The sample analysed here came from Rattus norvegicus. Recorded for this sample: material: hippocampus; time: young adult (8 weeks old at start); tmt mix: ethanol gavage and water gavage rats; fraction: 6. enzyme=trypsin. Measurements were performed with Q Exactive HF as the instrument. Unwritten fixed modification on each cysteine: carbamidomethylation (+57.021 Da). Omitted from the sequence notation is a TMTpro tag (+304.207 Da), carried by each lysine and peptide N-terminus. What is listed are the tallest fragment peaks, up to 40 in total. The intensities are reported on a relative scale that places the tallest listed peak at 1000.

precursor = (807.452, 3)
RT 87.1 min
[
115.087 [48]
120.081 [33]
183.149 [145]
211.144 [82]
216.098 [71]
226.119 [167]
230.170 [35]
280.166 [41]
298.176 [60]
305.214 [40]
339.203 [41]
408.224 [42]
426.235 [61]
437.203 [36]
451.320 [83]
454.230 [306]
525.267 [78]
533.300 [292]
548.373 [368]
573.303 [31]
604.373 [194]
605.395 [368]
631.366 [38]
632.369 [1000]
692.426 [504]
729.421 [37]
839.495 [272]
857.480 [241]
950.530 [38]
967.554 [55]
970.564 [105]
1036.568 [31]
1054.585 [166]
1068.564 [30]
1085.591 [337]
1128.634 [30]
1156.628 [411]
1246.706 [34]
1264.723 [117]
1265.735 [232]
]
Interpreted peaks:
ion	m/z
y1 +K	451.320
y2 +P	548.373
y3 +G	605.395
y4 +S	692.426
y5 +F	839.495
y6 +Q	967.554
y7 +S	1054.585
y9 +PI	1264.723
b3 +GGN	533.300
b4 +V	632.369
b5 +P	729.421
b6 +Q	857.480
b7 +L	970.564
b8 +D	1085.591
b9 +A	1156.628
y6-NH3	950.530
y7-H2O	1036.568
y9-H2O	1246.706
b8-NH3	1068.564
a4	604.373
a9	1128.634
internal-PI-CO	183.149
internal-PI	211.144
internal-SQ	216.098
internal-PQ	226.119
internal-PIS-H2O	280.166
internal-PIS	298.176
internal-PQL	339.203
internal-PISQ	426.235
internal-PQLD	454.230
internal-PQLDA	525.267
internal-PISQF	573.303
Imm-F	120.081
whole tag	305.214
Suggested sequence: GGNVPQLDAPISQFSGPK (prob. 99%)
Explained intensity: 93%; Protein match: Calcium dependent secretion activator (Cadps, A0A8I6AI45); Taxon: Rattus norvegicus; Stretches of unproven order: G1-N3, P10-I11